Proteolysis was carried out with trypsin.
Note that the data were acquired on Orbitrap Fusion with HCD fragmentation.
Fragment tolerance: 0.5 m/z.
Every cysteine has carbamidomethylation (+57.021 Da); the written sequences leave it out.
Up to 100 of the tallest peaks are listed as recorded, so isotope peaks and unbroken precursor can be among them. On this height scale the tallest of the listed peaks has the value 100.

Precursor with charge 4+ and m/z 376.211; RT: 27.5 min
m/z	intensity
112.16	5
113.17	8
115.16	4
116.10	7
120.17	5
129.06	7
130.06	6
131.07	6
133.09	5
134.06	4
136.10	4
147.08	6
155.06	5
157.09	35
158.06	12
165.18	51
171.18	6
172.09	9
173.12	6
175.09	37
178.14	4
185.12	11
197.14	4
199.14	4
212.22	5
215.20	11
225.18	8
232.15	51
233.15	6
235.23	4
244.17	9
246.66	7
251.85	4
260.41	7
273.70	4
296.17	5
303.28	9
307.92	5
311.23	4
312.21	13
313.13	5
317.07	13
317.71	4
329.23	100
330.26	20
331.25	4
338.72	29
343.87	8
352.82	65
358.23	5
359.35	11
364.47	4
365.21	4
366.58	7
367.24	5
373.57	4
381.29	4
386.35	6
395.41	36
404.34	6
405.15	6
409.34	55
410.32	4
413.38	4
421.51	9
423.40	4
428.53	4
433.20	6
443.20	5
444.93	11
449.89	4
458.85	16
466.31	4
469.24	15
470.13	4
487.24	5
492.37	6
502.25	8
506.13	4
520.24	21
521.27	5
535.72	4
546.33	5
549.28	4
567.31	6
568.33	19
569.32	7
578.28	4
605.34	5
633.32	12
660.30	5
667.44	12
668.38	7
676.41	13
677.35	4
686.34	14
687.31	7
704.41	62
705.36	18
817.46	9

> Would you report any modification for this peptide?
No, none.

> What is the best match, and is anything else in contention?
ALSHGTHIVVGTPGR (99%)

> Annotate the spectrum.
y1 (175.09); y2 (232.15); y3 (329.23); y3++ (165.18); y5 (487.24); b2 (185.12); b5 (466.31); b6 (567.31); b7 (704.41); b7++ (352.82); b8 (817.46); b9++ (458.85); y3-NH3 (312.21); y5-H2O (469.24); y6-H2O (568.33); y7-H2O (667.44); b6-H2O (549.28); b7-H2O (686.34); y1-H2O or a2 (157.09); a3 or y5++ (244.17); b8++ or b4 (409.34); y5-H2O 13C (470.13); b7-H2O 13C (687.31); b7 13C (705.36)

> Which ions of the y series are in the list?
y1, y2, y3 and y5.

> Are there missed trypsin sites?
No site was missed.

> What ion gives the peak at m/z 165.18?
What appears at m/z 165.18 is y3++, namely the last 3 residues (PGR), charge 2+.

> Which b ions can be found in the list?
b2, b5, b6, b7, b8 and b9.